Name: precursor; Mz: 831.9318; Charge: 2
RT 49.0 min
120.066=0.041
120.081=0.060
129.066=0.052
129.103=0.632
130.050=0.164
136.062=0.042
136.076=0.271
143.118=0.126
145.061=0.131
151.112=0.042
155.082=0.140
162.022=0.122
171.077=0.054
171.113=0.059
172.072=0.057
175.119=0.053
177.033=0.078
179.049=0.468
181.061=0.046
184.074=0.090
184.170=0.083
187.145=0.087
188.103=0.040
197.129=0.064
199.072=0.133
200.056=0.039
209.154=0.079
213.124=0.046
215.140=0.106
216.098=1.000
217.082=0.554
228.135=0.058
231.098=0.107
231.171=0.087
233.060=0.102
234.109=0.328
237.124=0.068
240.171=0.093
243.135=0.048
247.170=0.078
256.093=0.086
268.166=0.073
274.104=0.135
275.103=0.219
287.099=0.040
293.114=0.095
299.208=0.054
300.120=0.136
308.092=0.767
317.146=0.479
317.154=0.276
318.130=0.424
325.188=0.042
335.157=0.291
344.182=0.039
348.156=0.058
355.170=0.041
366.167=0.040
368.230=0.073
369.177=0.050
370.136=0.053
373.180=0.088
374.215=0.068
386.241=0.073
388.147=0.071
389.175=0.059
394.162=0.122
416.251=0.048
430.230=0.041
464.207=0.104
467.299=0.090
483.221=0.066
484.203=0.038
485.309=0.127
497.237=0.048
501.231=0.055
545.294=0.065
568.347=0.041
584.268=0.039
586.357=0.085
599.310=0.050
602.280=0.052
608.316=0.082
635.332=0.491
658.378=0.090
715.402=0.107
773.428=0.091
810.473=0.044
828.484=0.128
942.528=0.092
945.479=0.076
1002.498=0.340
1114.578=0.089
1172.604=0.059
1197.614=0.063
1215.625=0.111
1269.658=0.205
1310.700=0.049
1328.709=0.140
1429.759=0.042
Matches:
- GIKSVTELNGDTITNT (high)
PTMs: none
Elemental formula: C69H119N19O28
Calculated monoisotopic mass: 1661.8472 Da
Intensity explained: 40%
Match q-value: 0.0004
From protein: Fatty acid-binding protein, liver (Fabp1, P12710)
Protein positions: 97-112
Neutral mass: 1661.849 Da
Matched peaks: 216.10 (y(2)-H2O), 217.08 (y(2)-NH3), 317.15 (y(3)-H2O), 318.13 (y(3)-NH3), 234.11 (y(2)), 335.16 (y(3)), 1328.71 (b(13)), 274.10 (int GDT), 828.48 (b(8)), 485.31 (b(5)), 143.12 (a(2)), 1215.63 (b(12)), 715.40 (b(7)), 942.53 (b(9)), 467.30 (b(5)-H2O), 1114.58 (b(11)), 256.09 (int GDT-H2O), 586.36 (b(6)), 608.32 (b(12) 2+), 368.23 (b(4)-H2O), 386.24 (b(4)), 388.15 (int NGDT), 1197.61 (b(12)-H2O), 171.11 (b(2)), 299.21 (b(3)), 599.31 (b(12)-H2O 2+), 1310.70 (b(13)-H2O), 416.25 (int KSVT), 810.47 (b(8)-H2O), 1429.76 (b(14)), 568.35 (b(6)-H2O), 120.07 (y(1)), 430.23 (y(4)-H2O), 287.10 (int NGD), 344.18 (int TEL)

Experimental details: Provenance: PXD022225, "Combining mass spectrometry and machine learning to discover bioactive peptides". organism=Mus musculus. Was there a digestion step? No, the peptides were measured without protease treatment. The experiment used HCD for fragmentation.